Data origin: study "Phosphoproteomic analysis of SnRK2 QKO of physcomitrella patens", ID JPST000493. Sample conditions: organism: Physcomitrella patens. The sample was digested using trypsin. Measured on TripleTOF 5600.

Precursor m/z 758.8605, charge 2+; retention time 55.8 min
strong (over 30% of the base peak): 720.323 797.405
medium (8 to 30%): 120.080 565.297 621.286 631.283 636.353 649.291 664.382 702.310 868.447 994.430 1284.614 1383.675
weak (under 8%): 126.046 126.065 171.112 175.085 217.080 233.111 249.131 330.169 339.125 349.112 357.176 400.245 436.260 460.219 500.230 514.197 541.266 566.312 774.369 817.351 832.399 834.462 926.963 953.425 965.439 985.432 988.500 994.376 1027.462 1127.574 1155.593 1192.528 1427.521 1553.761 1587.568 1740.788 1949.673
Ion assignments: 233.11 = y(2) | 797.41 = y(7) | 868.45 = y(8) | 649.29 = b(6) | 720.32 = b(7) | 1284.61 = b(12) | 1383.68 = b(13) | 631.28 = b(6)-H2O | 702.31 = b(7)-H2O | 621.29 = a(6) | 171.11 = internal-VA | 357.18 = internal-QEV | 565.30 = internal-PPLQE | 120.08 = imm. F
Assignment: FTDADVAPPLQEVD (very likely)
PTMs: none
Precursor mass error: -1.9 ppm
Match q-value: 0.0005
Observed mass: 1515.706 Da